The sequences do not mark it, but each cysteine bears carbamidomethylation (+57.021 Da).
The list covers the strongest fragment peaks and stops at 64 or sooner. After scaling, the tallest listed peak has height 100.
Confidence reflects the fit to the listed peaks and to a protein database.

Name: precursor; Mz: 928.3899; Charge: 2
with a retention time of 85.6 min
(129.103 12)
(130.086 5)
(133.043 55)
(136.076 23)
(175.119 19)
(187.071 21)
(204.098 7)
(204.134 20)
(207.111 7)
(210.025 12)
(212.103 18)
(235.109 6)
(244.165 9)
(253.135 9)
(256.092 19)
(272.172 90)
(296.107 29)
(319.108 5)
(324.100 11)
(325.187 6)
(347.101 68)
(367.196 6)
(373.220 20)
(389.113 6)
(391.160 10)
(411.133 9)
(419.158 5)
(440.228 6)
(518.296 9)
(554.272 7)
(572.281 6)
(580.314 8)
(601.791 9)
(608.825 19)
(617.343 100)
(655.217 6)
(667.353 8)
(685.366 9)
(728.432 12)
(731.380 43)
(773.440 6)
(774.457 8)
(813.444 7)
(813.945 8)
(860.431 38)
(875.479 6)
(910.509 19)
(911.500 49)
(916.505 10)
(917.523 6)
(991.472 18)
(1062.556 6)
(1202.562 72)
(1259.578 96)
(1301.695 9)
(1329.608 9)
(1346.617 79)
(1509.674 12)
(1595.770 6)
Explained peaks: 175.119: y1+; 272.172: y2+; 373.220: y3+; 617.343: y5+; 731.380: y6+; 860.431: y7+; 991.472: y8+; 1202.562: y10+; 601.791: y10++; 1259.578: y11+; 1346.617: y12+; 1509.674: y13+; 187.071: b2+; 347.101: b3+; 1329.608: y12-NH3+; 319.108: a3+; 212.103: internal-PN; 296.107: internal-CY-CO; 324.100: internal-CY; 411.133: internal-CYS; 133.043: imm. C(cam); 136.076: imm. Y
Call: GECYSGPNMENPFTPR
Estimated confidence: secure, 99%
Other candidates: none found
Elemental formula: C78H114N22O27S2; Monoisotopic mass: 1854.7665 Da; Precursor error: -0.7 ppm; Protein match: Lysozyme (NEMVEDRAFT_v1g242983, A7S5E7); Species: Nematostella vectensis; Neutral mass: 1854.765 Da; Termini: one end was not made by the enzyme; Residues whose order the peaks leave open: G1-E2, P7-N8, P12-F13

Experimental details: The sample analysed here came from Nematostella vectensis. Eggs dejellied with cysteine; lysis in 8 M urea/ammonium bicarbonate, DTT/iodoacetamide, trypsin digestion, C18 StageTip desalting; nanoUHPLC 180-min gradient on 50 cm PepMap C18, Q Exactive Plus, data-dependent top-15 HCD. Digestion was done with trypsin. The experiment used HCD for fragmentation.